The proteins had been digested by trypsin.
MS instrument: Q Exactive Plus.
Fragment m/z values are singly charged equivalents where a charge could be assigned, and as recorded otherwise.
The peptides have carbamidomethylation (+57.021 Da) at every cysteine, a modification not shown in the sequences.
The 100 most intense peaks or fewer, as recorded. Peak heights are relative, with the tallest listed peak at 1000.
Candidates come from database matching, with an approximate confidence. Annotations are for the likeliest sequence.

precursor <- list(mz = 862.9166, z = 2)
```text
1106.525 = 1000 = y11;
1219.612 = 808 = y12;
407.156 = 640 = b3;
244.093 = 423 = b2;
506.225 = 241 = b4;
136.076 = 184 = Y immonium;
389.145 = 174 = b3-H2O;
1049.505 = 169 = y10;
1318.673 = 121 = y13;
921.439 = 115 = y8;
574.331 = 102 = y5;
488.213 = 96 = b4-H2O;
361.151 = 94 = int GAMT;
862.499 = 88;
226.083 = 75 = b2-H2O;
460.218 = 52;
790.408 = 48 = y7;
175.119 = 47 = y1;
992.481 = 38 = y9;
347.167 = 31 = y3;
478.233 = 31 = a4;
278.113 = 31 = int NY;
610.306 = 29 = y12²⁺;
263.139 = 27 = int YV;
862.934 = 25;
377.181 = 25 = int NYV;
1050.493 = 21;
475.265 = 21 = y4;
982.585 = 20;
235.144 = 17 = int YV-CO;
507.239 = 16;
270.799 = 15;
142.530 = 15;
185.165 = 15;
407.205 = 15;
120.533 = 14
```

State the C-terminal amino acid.
Arginine, i.e. R.

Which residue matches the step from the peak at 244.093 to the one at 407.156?
The observed gap, 163.063, agrees with the residue mass of tyrosine (Y), 163.063.

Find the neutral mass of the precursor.
The m/z less the proton mass (1.00728), all multiplied by 2, is 1723.819 Da.

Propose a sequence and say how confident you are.
ENYVIGGAMTDVKGDR
Probability: 0.99

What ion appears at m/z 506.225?
m/z 506.225 is assigned as b4, that is, the first 4 residues (ENYV), charge 1+.

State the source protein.
4-hydroxybutyryl-CoA dehydratase (NVIE_017160, A0A060HL93), residues 140 to 155.